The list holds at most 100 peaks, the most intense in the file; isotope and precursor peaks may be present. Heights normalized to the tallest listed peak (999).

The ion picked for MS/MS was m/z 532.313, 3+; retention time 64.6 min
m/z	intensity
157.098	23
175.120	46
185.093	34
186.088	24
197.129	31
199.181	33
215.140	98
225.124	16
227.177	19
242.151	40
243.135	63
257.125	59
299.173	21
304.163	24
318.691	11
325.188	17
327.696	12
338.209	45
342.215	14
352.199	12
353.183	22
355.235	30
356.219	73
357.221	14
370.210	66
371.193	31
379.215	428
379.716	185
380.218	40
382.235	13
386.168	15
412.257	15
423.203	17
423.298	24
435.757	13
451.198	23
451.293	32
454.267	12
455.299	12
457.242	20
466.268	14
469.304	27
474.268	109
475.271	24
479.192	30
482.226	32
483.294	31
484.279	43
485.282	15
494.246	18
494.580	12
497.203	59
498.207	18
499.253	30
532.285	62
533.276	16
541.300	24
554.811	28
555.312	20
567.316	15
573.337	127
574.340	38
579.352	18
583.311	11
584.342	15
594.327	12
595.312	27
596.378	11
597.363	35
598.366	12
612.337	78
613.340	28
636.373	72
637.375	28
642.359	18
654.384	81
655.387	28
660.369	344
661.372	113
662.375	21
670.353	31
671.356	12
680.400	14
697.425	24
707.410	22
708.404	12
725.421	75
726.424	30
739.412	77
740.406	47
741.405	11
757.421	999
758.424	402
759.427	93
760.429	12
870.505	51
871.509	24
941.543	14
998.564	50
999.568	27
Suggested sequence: EILIQGALPSVK[+42.0106]ER
How sure: near certain, 99%
Alternative assignments: -
Molecular formula: C71H123N19O22
Explained intensity: 82%
Bond coverage: 12 of 13
From protein: Acetyl-CoA carboxylase (ACC1, Q00955)
Species: Saccharomyces cerevisiae
Neutral mass: 1593.917 Da
Peak annotations: 157.098 = internal-PS-CO | 175.120 = y1 | 185.093 = internal-PS | 186.088 = internal-QG | 199.181 = internal-IL-CO | 215.140 = a2 | 225.124 = b2-H2O | 227.177 = internal-IL | 242.151 = internal-IQ | 243.135 = b2 | 257.125 = internal-QGA | 299.173 = internal-IQG | 304.163 = y2 | 338.209 = b3-H2O | 355.235 = internal-LIQ | 356.219 = b3 | 357.221 = b3+i | 370.210 = y6-H2O^2 | 379.215 = y6^2 | 379.716 = y6^2+i | 380.218 = y6^2+2i | 412.257 = internal-LIQG | 435.757 = y7^2 | 451.293 = b4-H2O | 454.267 = internal-PSVK[+42.0106] | 457.242 = y3-NH3 | 469.304 = b4 | 474.268 = y3 | 475.271 = y3+i | 554.811 = y10-H2O^2 | 555.312 = y10-H2O^2+i | 573.337 = y4 | 574.340 = y4+i | 579.352 = b5-H2O | 583.311 = internal-PSVK[+42.0106]E | 597.363 = b5 | 598.366 = b5+i | 636.373 = b6-H2O | 637.375 = b6-H2O+i | 642.359 = y5-H2O | 654.384 = b6 | 655.387 = b6+i | 660.369 = y5 | 661.372 = y5+i | 662.375 = y5+2i | 697.425 = a7 | 707.410 = b7-H2O | 725.421 = b7 | 726.424 = b7+i | 739.412 = y6-H2O | 757.421 = y6 | 758.424 = y6+i | 759.427 = y6+2i | 760.429 = y6+3i | 870.505 = y7 | 871.509 = y7+i | 941.543 = y8 | 998.564 = y9 | 999.568 = y9+i

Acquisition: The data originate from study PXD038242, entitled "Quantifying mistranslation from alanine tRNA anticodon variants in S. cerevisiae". The sample is from Saccharomyces cerevisiae. Experimental condition: material: cells; medium: medium lacking leucine and uracil. The peptides come from proteins digested with trypsin. Recorded with HCD fragmentation (instrument: Orbitrap Eclipse).